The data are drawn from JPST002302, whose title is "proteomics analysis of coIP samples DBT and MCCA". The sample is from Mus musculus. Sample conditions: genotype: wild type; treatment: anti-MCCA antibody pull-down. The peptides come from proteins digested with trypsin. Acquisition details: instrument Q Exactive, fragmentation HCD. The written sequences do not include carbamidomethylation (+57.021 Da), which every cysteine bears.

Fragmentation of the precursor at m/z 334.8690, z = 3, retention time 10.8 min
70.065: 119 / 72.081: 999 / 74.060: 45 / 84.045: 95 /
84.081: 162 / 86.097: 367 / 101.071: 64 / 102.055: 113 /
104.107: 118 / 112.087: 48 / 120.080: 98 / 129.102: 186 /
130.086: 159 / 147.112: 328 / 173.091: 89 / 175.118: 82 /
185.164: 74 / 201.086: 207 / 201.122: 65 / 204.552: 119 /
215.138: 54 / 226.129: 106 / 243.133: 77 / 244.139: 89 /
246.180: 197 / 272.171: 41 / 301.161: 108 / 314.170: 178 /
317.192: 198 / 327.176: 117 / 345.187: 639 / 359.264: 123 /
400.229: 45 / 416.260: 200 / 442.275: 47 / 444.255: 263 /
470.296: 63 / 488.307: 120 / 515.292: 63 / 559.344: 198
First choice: RSTVAQ[Deamidated]LVK
Estimated confidence: 99%
Other possibilities: nothing close
Modified residues: deamidation on Q6; Chemical formula: C43H79N13O14; Mass error: -1.8 ppm; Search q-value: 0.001; Source protein: ATP synthase F(1) complex subunit alpha, mitochondrial (Atp5f1a, Q03265); Location: 253-261; Residues whose order the peaks leave open: R1-S2
Peaks accounted for: immonium V at 72.081, y1^2+ at 74.060, immonium K-17 at 84.081, immonium L/I at 86.097, immonium R-17 at 112.087, y1-18 at 129.102, y1-17 at 130.086, y1 at 147.112, int AQ[Deamidated]-28 at 173.091, int AQ[Deamidated] at 201.086, int TV at 201.122, int Q[Deamidated]L-28 at 215.138, b2-18 at 226.129, int Q[Deamidated]L at 243.133, b2 at 244.139, y2 at 246.180, int AQ[Deamidated]L at 314.170, a3 at 317.192, b3-18 at 327.176, b3 at 345.187, y3 at 359.264, a4 at 416.260, b4 at 444.255, y4-18 at 470.296, y4 at 488.307, b5 at 515.292, y5 at 559.344